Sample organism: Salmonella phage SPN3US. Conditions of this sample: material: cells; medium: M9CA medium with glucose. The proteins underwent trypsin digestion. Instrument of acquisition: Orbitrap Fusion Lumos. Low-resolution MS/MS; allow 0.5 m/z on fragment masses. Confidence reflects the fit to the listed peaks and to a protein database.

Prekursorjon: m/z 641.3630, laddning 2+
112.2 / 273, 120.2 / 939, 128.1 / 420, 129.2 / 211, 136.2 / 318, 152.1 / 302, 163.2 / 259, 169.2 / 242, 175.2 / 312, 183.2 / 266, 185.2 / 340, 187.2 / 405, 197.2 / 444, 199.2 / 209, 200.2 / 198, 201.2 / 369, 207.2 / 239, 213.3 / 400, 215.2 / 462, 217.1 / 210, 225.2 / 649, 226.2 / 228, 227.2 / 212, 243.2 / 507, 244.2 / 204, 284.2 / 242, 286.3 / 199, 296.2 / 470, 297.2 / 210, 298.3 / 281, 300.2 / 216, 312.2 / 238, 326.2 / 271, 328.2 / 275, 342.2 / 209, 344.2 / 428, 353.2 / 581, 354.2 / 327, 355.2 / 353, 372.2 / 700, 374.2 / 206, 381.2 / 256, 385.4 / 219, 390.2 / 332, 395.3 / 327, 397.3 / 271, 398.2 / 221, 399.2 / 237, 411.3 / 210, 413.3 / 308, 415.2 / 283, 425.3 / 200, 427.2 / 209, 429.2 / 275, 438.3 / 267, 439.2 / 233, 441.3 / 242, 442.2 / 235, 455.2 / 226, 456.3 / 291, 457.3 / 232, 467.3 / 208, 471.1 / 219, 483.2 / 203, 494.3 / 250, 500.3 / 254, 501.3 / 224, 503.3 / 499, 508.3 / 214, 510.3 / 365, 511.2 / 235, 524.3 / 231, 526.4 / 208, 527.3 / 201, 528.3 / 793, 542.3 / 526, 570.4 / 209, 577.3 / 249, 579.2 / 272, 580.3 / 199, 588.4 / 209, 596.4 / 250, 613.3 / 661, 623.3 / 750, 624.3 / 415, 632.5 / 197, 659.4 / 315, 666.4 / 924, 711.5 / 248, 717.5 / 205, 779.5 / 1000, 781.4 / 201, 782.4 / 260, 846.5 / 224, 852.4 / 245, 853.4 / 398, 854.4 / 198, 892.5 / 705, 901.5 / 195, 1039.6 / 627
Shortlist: {"(ac)-LSFLLYNLTR": 0.75}
Precursor neutral mass: 1280.711 Da
What each peak is: 175.2 [y1]; 666.4 [y5]; 779.5 [y6]; 892.5 [y7]; 1039.6 [y8]; 243.2 [b2]; 390.2 [b3]; 225.2 [b2-H2O]; 372.2 [b3-H2O]; 128.1 [a1]; 215.2 [a2]; 503.3 [y4 or b4]; 632.5 [precursor-H2O++]; 120.2 [Imm-F]; 136.2 [Imm-Y]